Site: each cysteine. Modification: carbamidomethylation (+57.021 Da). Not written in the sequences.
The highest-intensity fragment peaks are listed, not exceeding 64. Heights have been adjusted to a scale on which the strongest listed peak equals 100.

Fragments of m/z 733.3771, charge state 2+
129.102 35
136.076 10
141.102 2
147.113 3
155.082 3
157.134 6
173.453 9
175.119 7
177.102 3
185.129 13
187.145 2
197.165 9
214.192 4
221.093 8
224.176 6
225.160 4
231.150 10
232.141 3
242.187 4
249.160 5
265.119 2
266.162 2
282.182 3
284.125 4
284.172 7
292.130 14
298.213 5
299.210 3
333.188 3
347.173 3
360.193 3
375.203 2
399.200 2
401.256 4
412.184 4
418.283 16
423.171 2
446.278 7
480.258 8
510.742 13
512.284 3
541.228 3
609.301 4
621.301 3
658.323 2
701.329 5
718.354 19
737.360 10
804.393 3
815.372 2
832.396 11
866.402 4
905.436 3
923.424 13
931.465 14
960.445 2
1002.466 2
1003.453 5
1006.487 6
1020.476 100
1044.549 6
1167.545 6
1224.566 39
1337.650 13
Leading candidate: KLGFPGEQEFTGR (99%)
PTMs: none; Error: +2.4 ppm; Intensity explained: 55%; Taxon: Fusobacterium nucleatum; Precursor neutral mass: 1464.740 Da; Residues whose order the peaks leave open: none
Peak identities: 155.082 [int(PG)], 175.119 [y1], 214.192 [a2], 224.176 [b2-H2O], 225.160 [b2-NH3], 232.141 [y2], 242.187 [b2], 282.182 [b3-NH3], 284.125 [int(PGE)], 299.210 [b3], 333.188 [y3], 412.184 [int(PGEQ)], 418.283 [a4], 446.278 [b4], 480.258 [y4], 510.742 [y9++], 541.228 [int(PGEQE)], 609.301 [y5], 737.360 [y6], 866.402 [y7], 923.424 [y8], 1002.466 [y9-H2O], 1003.453 [y9-NH3], 1020.476 [y9], 1167.545 [y10], 1224.566 [y11], 1337.650 [y12]

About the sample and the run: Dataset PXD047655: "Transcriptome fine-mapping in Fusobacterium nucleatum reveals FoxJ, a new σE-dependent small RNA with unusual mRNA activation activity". Material from Fusobacterium nucleatum subsp. nucleatum ATCC 23726 was analysed. Sample details: strain: ATCC 23726; material: cells; genome: NZ_CP028109.1. enzyme=trypsin. Precursors were fragmented using HCD; instrument: Orbitrap Fusion.